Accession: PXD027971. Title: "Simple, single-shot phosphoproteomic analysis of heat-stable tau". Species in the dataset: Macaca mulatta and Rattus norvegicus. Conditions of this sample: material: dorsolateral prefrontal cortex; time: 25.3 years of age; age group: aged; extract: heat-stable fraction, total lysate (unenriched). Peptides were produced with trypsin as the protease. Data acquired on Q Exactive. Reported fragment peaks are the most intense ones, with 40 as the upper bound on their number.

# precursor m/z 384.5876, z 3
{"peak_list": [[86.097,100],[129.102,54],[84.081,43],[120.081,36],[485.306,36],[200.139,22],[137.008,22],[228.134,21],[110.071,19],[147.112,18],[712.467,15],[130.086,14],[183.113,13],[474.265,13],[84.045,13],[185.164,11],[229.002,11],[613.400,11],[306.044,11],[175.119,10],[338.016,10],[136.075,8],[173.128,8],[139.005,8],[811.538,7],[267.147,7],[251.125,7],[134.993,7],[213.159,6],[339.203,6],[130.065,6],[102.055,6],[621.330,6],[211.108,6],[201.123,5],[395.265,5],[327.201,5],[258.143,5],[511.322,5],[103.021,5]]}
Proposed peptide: LNLVVKPLQK
Conf.: 99%
Other contenders: nothing close
Mods: none | Formula: C54H98N14O13 | Precursor error: -2.4 ppm | Bond coverage: 6 of 9 | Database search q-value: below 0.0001 | Neutral mass: 1150.741 Da | Stretches of unproven order: L1-N2, P7-Q9
Annotation:
* 84.05 = immonium Q-NH3
* 84.08 = immonium K-NH3
* 86.10 = immonium L/I
* 129.10 = y1-H2O+
* 130.09 = y1-NH3+
* 147.11 = y1+
* 185.16 = internal LV-CO
* 200.14 = a2+
* 211.11 = b2-NH3+
* 213.16 = internal LV
* 228.13 = b2+
* 258.14 = y2-NH3+
* 327.20 = internal NLV
* 339.20 = internal PLQ
* 485.31 = y4+
* 511.32 = y9-NH3++
* 613.40 = y5+
* 712.47 = y6+
* 811.54 = y7+